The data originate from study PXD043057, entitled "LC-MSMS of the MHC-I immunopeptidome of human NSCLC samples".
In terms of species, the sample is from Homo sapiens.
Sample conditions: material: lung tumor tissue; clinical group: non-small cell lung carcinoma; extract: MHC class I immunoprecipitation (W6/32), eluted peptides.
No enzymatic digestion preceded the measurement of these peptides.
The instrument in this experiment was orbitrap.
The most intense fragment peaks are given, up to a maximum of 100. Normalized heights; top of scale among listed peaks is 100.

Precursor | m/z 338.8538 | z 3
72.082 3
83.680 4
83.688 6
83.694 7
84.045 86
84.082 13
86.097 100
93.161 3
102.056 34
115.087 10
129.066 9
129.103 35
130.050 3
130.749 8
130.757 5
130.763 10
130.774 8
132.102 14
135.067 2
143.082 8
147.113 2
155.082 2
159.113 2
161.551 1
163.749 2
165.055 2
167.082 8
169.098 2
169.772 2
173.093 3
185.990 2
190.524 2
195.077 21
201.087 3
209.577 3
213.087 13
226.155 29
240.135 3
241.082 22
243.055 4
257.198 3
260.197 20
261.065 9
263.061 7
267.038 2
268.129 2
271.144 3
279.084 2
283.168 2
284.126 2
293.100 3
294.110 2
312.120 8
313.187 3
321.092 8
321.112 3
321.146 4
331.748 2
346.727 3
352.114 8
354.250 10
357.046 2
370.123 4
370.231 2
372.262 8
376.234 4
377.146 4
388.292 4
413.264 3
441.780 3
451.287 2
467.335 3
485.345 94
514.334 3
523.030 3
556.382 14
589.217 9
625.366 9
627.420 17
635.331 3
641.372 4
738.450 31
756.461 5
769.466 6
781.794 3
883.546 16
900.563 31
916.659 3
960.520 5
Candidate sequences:
  EEEAAPKKI - confident
Monoisotopic mass: 1013.5393 Da
Mass error: +0.2 ppm
Intensity explained: 59%
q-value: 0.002
Measured neutral mass: 1013.540 Da
Stretches of unproven order: none
Annotation: [(132.102, "y1"), (260.197, "y2"), (388.292, "y3"), (485.345, "y4"), (556.382, "y5"), (627.420, "y6"), (756.461, "y7"), (467.335, "y4-H2O"), (738.450, "y7-H2O"), (241.082, "b2-H2O"), (370.123, "b3-H2O"), (102.056, "a1"), (115.087, "int(AA-CO)"), (143.082, "int(AA)"), (169.098, "int(AP)"), (173.093, "int(EA-CO)"), (201.087, "int(EA)"), (226.155, "int(PK)"), (240.135, "int(AAP)"), (257.198, "int(KK)"), (354.250, "int(PKK)"), (84.045, "imm E-H2O"), (84.082, "imm K-NH3"), (86.097, "imm L/I")]